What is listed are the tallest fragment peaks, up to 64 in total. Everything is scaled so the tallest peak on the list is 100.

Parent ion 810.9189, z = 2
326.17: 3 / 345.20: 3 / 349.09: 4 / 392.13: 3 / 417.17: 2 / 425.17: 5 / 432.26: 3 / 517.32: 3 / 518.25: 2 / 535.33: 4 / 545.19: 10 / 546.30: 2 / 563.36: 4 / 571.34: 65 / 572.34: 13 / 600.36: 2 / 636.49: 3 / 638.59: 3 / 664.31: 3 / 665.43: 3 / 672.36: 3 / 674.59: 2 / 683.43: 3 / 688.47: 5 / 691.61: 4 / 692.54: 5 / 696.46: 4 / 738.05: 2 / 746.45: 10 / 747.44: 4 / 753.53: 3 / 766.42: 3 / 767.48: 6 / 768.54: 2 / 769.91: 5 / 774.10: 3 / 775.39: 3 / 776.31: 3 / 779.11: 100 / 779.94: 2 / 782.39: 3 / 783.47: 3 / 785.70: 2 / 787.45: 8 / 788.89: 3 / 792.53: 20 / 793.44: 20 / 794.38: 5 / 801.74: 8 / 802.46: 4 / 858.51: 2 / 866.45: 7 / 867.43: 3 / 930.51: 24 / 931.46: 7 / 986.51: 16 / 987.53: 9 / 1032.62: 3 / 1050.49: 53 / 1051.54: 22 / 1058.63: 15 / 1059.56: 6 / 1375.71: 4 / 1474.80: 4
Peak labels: y(3) +VVK (345.20); y(5) +PE (571.34); y(8) +PM(+15.99)D (930.51); y(9) +K (1058.63); b(3) +YGQ (349.09); b(5) +TI (563.36); b(9) (1050.49); b(12) +PEV (1375.71); b(13) +V (1474.80); b(4)-H2O (432.26); b(5)-H2O (545.19); b(9)-H2O (1032.62); a(5) (535.33); y(5) isotope (572.34); y(8) isotope (931.46); b(9) isotope (1051.54); y(9) isotope (1059.56)
Top candidate: YGQTIKPM(+15.99)DPEVVK (confidence 99%)
Source protein: Oxaloacetate decarboxylase, alpha subunit (SAMN02745229_02299, A0A1M5ZJA4); Protein's organism: Butyrivibrio fibrisolvens; Observed mass: 1619.823 Da; Residues whose order the peaks leave open: Y1-Q3, T4-I5, P7-D9, P10-E11

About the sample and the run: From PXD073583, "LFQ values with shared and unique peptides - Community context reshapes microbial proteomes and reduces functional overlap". Sample conditions: medium: YCFA medium. The digest was prepared with trypsin. Which fragmentation method? CID. Fragment masses are of low resolution, good to about 0.5 m/z.